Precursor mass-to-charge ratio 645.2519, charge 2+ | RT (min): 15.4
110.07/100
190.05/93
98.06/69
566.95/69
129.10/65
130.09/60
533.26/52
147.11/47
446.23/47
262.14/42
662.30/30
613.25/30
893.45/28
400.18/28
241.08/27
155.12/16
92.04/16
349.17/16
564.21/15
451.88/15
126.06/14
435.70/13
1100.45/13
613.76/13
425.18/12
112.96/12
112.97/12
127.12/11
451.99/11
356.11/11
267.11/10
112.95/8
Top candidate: (+42.01)-M(+15.99)DDAHESPSDK
Confidence in the match: 0.99
Mods: acetylation on the N-terminus and oxidation on M1
Theoretical neutral mass: 1288.4878 Da
Intensity explained: 67%
Backbone bonds with an ion: 9 of 10
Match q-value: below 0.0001
Neutral mass: 1288.489 Da
Residues whose order the peaks leave open: none
Annotation: imm. H (110.07), b1+ (190.05), y1-H2O+ (129.10), y1-NH3+ (130.09), y5+ (533.26), y1+ (147.11), y4+ (446.23), y2+ (262.14), y6+ (662.30), y7++ (400.18), b2-CH4SO+ (241.08), y3+ (349.17), b5-CH4SO+ (564.21), y8++ (435.70), y10+ (1100.45), b3-CH4SO+ (356.11), int(HE) (267.11)

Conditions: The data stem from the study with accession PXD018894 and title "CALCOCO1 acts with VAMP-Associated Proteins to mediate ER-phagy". Organism of origin: Homo sapiens. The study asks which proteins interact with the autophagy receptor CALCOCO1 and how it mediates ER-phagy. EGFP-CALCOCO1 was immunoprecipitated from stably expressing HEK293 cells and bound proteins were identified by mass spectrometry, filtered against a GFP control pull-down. Experimental condition: strain: Flp-In T-REx HEK293; material: cell lysate; genotype: stable expression of EGFP-CALCOCO1; treatment: bait: EGFP-CALCOCO1; extract: GFP immunoprecipitate. Proteolytic enzyme: trypsin. Note that the data were acquired on Q Exactive with HCD fragmentation.